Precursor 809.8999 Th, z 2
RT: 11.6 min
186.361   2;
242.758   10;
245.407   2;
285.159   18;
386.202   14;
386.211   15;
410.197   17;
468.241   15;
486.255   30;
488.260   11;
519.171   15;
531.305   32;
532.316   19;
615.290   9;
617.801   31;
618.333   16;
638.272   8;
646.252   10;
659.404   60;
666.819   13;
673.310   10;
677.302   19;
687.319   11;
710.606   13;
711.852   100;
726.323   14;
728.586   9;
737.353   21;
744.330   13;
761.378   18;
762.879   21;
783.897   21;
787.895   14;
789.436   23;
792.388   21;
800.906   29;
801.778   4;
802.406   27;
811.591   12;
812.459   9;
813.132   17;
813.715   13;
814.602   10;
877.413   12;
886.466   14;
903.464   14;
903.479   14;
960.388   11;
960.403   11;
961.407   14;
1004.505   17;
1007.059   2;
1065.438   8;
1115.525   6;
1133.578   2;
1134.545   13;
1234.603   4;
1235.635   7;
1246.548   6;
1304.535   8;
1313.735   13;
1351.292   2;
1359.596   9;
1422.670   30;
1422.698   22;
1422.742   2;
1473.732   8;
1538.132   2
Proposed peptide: PVSTTETEDKGDVIK
Est. probability: 98%
Molecular formula: C68H115N17O28
Error: -15.1 ppm
Matched intensity: 40%
Precursor neutral mass: 1617.785 Da
Specificity: one end was not made by the enzyme
Stretches of unproven order: S3-T4, E8-D9, G11-V13, I14-K15
Fragment annotation: 531.305 y5, 659.404 y6 +K, 903.479 y8 +ED, 1004.505 y9 +T, 1133.578 y10 +E, 1234.603 y11 +T, 617.801 y11++, 1422.698 y13 +ST, 711.852 y13++, 761.378 y14++ +V, 486.255 b5, 615.290 b6 +E, 960.403 b9 +TED, 1359.596 b13, 886.466 y8-NH3, 468.241 b5-H2O, 800.906 p-H2O++

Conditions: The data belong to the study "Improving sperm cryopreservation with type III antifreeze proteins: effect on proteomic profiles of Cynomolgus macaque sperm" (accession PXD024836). Conditions of this sample: organism: Macaca fascicularis; material: sperm. Cleavage enzyme: trypsin. Mass spectrometer used: timsTOF Pro.